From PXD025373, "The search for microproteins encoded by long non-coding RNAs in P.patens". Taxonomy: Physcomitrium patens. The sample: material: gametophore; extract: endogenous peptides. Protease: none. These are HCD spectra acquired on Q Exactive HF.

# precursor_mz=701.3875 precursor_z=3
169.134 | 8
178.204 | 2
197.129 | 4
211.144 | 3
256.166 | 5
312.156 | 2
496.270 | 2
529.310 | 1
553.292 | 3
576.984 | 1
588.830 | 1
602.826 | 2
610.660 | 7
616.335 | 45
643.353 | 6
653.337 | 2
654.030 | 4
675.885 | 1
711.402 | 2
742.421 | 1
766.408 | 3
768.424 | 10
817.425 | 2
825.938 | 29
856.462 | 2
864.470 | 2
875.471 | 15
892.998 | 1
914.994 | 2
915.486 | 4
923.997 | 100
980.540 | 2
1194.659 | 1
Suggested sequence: AAIPVDNARPLQNVNGRPVT
Match confidence: 99%
Formula: C90H152N30O28; Calculated monoisotopic mass: 2101.1392 Da; Precursor mass error: +0.7 ppm; Cleavages seen: 12 of 19; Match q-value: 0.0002; Observed mass: 2101.141 Da; Order not fixed by the main ion series: P10-Q12, G16-T20
Labelled peaks:
529.310: y5
643.353: y6
742.421: y7
856.462: y8
1194.659: y11
675.885: y12++
711.402: y13++
768.424: y14++
825.938: y15++
875.471: y16++
923.997: y17++
616.335: y17+++
980.540: y18++
654.030: y18+++
256.166: b3
588.830: y11-H2O++
817.425: y15-NH3++
914.994: y17-H2O++
915.486: y17-NH3++
169.134: PV-CO internal
197.129: PV internal
211.144: IP internal
312.156: PVD internal
653.337: PVDNAR internal